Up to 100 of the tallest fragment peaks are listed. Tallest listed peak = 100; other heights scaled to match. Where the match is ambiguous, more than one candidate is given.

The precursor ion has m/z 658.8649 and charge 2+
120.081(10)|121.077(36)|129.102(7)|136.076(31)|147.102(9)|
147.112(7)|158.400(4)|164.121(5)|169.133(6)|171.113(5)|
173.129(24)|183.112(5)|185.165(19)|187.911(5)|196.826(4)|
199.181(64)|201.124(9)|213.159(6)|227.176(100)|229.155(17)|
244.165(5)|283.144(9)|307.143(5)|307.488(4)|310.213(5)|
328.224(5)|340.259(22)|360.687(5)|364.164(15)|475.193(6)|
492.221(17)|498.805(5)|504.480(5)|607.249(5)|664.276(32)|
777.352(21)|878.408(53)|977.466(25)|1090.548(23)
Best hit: LLLVTLGDQGC[Carbamidomethyl]K (99%)
PTMs: carbamidomethylation on C11
Molecular formula: C57H101N15O18S
Error: -1.3 ppm
Cleavages seen: 10 of 11
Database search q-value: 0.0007
Order not shown by the fragments: none
Matched peaks: {"129.10": "y1-H2O", "147.11": "y1", "171.11": "int LG", "173.13": "int VT-CO", "183.11": "int VT-H2O", "185.17": "int LV-CO", "199.18": "a2", "201.12": "int VT", "213.16": "int LV", "227.18": "b2", "307.14": "y2", "340.26": "b3", "364.16": "y3", "475.19": "y4-NH3", "492.22": "y4", "607.25": "y5", "664.28": "y6", "777.35": "y7", "878.41": "y8", "977.47": "y9", "1090.55": "y10"}

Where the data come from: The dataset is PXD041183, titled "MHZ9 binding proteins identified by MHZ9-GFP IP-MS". Sample organism: Oryza sativa. Experimental condition: material: etiolated seedlings; treatment: ethylene; dose: 10 μL/L; time: 8 h ethylene, 2-day-old seedlings; extract: GFP-Trap immunoprecipitation. Digestion: trypsin. Acquired on Q Exactive.